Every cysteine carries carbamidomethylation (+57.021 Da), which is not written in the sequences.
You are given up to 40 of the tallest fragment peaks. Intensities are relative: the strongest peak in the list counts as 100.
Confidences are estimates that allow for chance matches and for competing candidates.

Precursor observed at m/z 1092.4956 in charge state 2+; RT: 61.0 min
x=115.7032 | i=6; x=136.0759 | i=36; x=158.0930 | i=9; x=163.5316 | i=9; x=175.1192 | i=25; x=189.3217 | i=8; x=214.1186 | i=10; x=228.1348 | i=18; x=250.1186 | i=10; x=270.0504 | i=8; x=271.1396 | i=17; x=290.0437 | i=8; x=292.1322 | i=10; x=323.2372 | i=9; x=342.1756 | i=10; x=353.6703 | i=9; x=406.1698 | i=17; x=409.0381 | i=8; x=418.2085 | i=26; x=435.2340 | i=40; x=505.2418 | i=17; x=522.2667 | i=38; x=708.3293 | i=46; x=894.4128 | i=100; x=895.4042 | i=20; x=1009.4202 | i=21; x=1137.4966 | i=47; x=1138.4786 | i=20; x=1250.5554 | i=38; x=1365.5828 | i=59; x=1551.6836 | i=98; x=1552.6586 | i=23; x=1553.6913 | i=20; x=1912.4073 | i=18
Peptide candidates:
* AGVNYQWDIQDWGESPYR	0.99
Mods: none; Theoretical neutral mass: 2182.9708 Da; Precursor mass error: +2.7 ppm; Backbone bonds with an ion: 13 of 17; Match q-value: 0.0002; Protein match: Dentilisin component prcA like protein (prcA, S5ZVT0); Residues whose order the peaks leave open: A1-V3, G13-E14, P16-Y17
Annotated peaks: [(894.4128, "y(7)"), (1551.6836, "y(12)"), (1365.5828, "y(11)"), (1137.4966, "y(9)"), (708.3293, "y(6)"), (435.2340, "y(3)"), (522.2667, "y(4)"), (1250.5554, "y(10)"), (136.0759, "Y immonium"), (418.2085, "y(3)-NH3"), (175.1192, "y(1)"), (1009.4202, "y(8)"), (228.1348, "b(3)"), (505.2418, "b(5)"), (406.1698, "internal NYQ"), (271.1396, "internal GVN"), (214.1186, "internal VN"), (342.1756, "b(4)"), (158.0930, "y(1)-NH3")]

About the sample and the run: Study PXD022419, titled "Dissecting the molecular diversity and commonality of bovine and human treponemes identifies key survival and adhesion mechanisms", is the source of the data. Comparative genomics of bovine digital dermatitis treponemes, human treponemes and a bovine gastrointestinal treponeme, supported by shotgun proteomics of the sequenced strains grown in routine culture. Proteomes were used to confirm expression of genes unique to bovine strains, such as the phosphate utilisation cluster and the mannuronic acid sugar pathway. Conditions of this sample: organism: Treponema pedis; material: cell pellet. The peptides result from digestion with trypsin. Data were collected on Q Exactive.